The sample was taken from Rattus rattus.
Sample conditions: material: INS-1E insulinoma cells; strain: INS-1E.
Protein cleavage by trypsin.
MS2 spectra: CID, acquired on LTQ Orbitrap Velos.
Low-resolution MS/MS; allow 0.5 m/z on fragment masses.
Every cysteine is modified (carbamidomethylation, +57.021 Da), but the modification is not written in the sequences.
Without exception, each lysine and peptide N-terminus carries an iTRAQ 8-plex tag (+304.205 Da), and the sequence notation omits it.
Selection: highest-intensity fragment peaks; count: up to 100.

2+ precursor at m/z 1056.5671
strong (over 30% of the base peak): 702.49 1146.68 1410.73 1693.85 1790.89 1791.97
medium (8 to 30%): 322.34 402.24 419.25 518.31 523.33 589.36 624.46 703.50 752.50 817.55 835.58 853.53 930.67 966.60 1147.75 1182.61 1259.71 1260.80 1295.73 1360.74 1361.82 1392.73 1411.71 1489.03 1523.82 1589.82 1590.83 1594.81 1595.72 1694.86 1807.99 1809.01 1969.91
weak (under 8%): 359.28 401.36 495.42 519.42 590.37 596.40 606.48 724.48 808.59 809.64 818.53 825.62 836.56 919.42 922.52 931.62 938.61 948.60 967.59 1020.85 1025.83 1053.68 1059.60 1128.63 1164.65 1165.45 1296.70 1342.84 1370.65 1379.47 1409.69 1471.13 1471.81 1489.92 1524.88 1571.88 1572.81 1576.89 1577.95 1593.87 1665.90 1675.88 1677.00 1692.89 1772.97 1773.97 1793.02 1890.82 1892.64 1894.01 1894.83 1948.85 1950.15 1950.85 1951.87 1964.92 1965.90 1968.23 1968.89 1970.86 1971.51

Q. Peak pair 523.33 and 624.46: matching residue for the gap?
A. Peak-to-peak difference 101.13; matches threonine (T), residue mass 101.05.

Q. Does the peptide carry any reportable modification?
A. Modified: yes (dioxidation on W1).

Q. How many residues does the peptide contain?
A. 15 residues in total.

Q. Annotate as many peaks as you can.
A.
* 702.49 = y6
* 1410.73 = b9
* 1790.89 = b13
* 1791.97 = b13 M+1
* 1146.68 = y10
* 1693.85 = b12
* 1589.82 = y14
* 1360.74 = y12
* 419.25 = y3
* 1259.71 = y11
* 930.67 = y8
* 966.60 = b5
* 1594.81 = b11
* 1694.86 = b12 M+1
* 1411.71 = b9 M+1
* 523.33 = b1
* 1523.82 = b10
* 703.50 = y6 M+1
* 1182.61 = b7
* 1590.83 = y14 M+1
* 752.50 = b3
* 1361.82 = y12 M+1
* 589.36 = y5
* 835.58 = b4-18
* 817.55 = y7
* 1147.75 = y10 M+1
* 1595.72 = b11 M+1
* 1260.80 = y11 M+1
* 322.34 = y2
* 853.53 = b4
* 402.24 = y3-17
* 624.46 = b2
* 1295.73 = b8
* 518.31 = y4
* 1392.73 = b9-18
* 948.60 = b5-18
* 1471.81 = y13-17
* 606.48 = b2-18
* 1772.97 = b13-18
* 1524.88 = b10 M+1
* 1164.65 = b7-18
* 938.61 = a5
* 1165.45 = b7-18 M+1
* 1571.88 = y14-18
* 1675.88 = b12-18
* 931.62 = y8 M+1
* 818.53 = y7 M+1
* 596.40 = a2
* 967.59 = b5 M+1
* 1059.60 = y9
* 1665.90 = a12
* 495.42 = a1
* 1577.95 = b11-17
* 1342.84 = y12-18
* 1576.89 = b11-18
* 724.48 = a3
* 1296.70 = b8 M+1
* 519.42 = y4 M+1
* 1128.63 = y10-18
* 1053.68 = b6
* 590.37 = y5 M+1

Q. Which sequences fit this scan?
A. W(diox)TQTLSELDLAVPFR
Confidence: 0.90

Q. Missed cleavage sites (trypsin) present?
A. Zero missed sites.

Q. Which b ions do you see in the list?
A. b1, b2, b3, b4, b5, b6, b7, b8, b9, b10, b11, b12 and b13.